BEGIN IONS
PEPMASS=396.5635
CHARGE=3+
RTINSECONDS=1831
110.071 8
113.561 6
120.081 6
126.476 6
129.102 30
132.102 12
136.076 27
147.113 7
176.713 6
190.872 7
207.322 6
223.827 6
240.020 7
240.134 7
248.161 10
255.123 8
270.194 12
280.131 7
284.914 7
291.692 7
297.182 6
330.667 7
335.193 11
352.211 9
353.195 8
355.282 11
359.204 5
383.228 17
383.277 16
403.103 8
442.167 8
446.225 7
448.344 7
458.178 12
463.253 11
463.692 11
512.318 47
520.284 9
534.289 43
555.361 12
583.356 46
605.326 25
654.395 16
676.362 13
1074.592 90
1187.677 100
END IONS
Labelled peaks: 147.113: y1, 248.161: y2, 335.193: y3, 463.253: y4, 534.289: y5, 605.326: y6, 676.362: y7, 270.194: b2, 383.277: b3, 512.318: b4, 583.356: b5, 654.395: b6, 129.102: y1-18, 446.225: y4-17, 355.282: a3, 555.361: a5, 1187.677: parent
First choice: RLLEAAAQSTK
Reliability: high
Modified residues: none
Elemental formula: C50H90N16O17
Backbone bonds with an ion: 9 of 10
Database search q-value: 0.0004
Protein match: Plectin (PLEC, Q15149)
Location: 4599-4609
Taxon: Homo sapiens
Neutral mass: 1186.669 Da

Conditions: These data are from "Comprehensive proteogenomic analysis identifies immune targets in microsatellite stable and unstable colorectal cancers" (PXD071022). This sample is of Homo sapiens origin. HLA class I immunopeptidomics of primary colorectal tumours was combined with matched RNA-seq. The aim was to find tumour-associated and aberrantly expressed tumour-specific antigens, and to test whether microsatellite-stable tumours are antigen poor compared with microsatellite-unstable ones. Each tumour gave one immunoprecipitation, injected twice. Sample conditions: material: primary tumor tissue (colon); clinical group: colorectal adenocarcinoma; extract: HLA class I peptides (W6/32 immunoprecipitation). No digest: the peptides were measured without adding a protease. Spectra from Orbitrap Ascend.